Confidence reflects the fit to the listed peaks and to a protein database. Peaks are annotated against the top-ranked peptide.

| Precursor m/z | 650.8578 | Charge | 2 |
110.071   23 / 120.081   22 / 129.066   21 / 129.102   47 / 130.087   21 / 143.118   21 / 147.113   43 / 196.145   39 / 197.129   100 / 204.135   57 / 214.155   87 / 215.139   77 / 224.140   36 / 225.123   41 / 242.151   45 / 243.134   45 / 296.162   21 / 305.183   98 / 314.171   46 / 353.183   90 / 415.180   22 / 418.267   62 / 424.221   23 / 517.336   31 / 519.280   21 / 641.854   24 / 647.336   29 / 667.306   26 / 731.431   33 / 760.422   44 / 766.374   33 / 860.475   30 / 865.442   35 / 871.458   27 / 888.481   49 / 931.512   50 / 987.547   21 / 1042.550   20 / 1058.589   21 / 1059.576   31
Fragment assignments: 129.102 = y1-H2O, 130.087 = y1-NH3, 147.113 = y1, 197.129 = int IT-H2O, 204.135 = y2, 214.155 = a2, 215.139 = int IT, 224.140 = b2-H2O, 225.123 = b2-NH3, 242.151 = b2, 305.183 = y3, 314.171 = int DVV, 353.183 = b3-NH3, 415.180 = int AEDV, 418.267 = y4, 424.221 = b4-NH3, 517.336 = y5, 641.854 = parent-H2O 2+, 667.306 = b6-H2O, 731.431 = y7, 766.374 = b7-H2O, 860.475 = y8, 865.442 = b8-H2O, 931.512 = y9, 1042.550 = y10-NH3, 1059.576 = y10
Best match: QLQAEDVVITGK
Reliability: near certain, 99%
Formula: C56H97N15O20 | Theoretical neutral mass: 1299.7034 Da | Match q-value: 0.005 | Measured neutral mass: 1299.701 Da | Residues the ladder does not order: Q1-L2, D6-V7

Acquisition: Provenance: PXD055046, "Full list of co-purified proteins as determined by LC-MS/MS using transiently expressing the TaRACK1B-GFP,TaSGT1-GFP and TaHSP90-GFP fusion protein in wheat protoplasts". Material from Triticum aestivum was analysed. Conditions of this sample: material: protoplasts; genotype: transient expression of TaSGT1-GFP; treatment: bait TaSGT1-GFP; time: 16 h after transfection; extract: immunoprecipitation eluate. The peptides result from digestion with trypsin. The technique used to fragment the peptides was HCD.